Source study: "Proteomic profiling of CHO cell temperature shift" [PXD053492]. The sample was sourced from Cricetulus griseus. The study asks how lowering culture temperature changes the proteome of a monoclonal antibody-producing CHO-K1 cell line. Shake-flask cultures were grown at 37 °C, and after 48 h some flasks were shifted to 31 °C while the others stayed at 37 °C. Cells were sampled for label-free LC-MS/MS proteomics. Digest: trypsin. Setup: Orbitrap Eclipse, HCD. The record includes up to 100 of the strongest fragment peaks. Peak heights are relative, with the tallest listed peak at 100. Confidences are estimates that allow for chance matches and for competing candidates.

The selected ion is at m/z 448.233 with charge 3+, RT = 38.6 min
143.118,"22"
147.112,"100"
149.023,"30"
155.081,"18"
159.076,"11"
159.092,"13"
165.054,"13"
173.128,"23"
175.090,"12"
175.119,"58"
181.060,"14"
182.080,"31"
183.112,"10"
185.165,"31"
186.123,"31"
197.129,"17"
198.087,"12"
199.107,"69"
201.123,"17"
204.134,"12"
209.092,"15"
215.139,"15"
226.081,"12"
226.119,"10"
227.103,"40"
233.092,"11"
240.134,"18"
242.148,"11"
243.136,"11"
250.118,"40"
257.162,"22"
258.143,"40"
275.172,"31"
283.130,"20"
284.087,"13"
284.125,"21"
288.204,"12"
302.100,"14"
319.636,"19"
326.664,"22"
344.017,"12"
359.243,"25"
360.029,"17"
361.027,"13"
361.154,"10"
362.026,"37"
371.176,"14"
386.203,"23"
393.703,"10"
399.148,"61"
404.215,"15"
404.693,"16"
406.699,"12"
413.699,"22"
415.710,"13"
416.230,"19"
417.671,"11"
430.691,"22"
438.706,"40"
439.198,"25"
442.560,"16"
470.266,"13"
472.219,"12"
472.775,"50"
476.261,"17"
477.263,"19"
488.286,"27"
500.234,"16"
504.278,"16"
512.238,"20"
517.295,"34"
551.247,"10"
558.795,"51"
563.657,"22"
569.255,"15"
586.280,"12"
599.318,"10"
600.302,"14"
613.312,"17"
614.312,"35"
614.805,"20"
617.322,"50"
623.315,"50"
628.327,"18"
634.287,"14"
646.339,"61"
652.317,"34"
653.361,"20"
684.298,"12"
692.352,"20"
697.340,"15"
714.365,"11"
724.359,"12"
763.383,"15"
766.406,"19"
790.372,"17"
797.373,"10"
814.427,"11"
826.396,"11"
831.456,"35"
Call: PEGDLGKEIEQK
Assignment confidence: very high, 99%
Modifications: none
Molecular formula: C57H95N15O22
Intensity explained: 46%
Measured neutral mass: 1341.677 Da
Termini: one end was not made by the enzyme
Order not fixed by the main ion series: none
Fragment matches: 147.112 y1, 199.107 a2, 399.148 b4, 646.339 y5, 558.795 y10^2, 472.775 y8^2, 623.315 y11^2, 227.103 b2, 258.143 y2-NH3, 831.456 y7, 614.312 y11-H2O^2, 517.295 y4, 186.123 int(GK), 275.172 y2, 386.203 y3-H2O, 257.162 y2-H2O, 413.699 b8^2, 284.125 b3, 512.238 b5, 614.805 y11-NH3^2, 416.230 y7^2, 628.327 y5-H2O, 442.560 precursor-NH3^3, 500.234 int(EIEQ), 404.693 b8-H2O^2, 569.255 b6, 697.340 b7, 404.215 y3, 209.092 b2-H2O, 302.100 int(EGD), 284.087 int(EGD-H2O), 814.427 y7-NH3, 826.396 b8, 551.247 b6-H2O